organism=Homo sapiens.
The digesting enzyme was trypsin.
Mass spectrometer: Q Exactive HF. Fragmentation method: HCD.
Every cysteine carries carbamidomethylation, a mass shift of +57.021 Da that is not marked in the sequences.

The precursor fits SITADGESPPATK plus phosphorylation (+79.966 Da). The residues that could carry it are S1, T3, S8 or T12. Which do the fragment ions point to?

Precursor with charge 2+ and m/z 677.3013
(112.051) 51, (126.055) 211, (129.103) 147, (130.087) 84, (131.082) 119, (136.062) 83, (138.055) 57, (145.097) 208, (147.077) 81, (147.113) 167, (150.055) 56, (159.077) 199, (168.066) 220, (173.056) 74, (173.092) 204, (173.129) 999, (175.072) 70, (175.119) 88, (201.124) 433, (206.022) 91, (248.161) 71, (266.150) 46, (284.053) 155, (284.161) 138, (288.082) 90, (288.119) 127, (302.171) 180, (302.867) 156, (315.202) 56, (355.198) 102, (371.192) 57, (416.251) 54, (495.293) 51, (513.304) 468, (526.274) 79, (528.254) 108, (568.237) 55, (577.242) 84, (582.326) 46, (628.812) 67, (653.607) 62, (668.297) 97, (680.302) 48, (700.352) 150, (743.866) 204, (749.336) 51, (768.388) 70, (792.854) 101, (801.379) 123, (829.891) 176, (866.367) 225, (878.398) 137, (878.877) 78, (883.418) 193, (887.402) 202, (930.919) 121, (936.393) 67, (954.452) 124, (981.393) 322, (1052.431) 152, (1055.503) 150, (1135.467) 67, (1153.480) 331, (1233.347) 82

Compatible with y2+ at 248.161, y4+ at 416.251 and y5+ at 513.304: S8. Not compatible: T12. The ions y8+ at 866.367, y9+ at 981.393 and y10+ at 1052.431 fit S8 and not T3. Evidence: b2+ at 201.124, y9+ at 981.393 and y11+ at 1153.480. Fits S8. Does not fit S1. The peptide is SITADGES(ph)PPATK; the site is S8.

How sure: very high, 99%
Ions assigned: a2+ (173.129) | y5+ (513.304) | b2+ (201.124) | y11+ (1153.480) | y9+ (981.393) | y8+ (866.367) | internal-TA-CO (145.097) | internal-TA (173.092) | y9-H3PO4+ (883.418) | b3+ (302.171) | y1+ (147.113) | y10+ (1052.431) | y11-H3PO4+ (1055.503) | y1-H2O+ (129.103) | b3-H2O+ (284.161) | internal-TAD (288.119) | y10-H3PO4+ (954.452) | y11-H3PO4++ (528.254) | b4-H2O+ (355.198) | parent-H2O++ (668.297) | y11++ (577.242) | y1-NH3+ (130.087) | internal-DG (173.056) | y2+ (248.161) | y8-H3PO4+ (768.388) | y11-H2O+ (1135.467) | y11-H2O++ (568.237) | y4+ (416.251) | y5-H2O+ (495.293) | y6+ (680.302) | y6-H3PO4+ (582.326) | internal-PPA (266.150)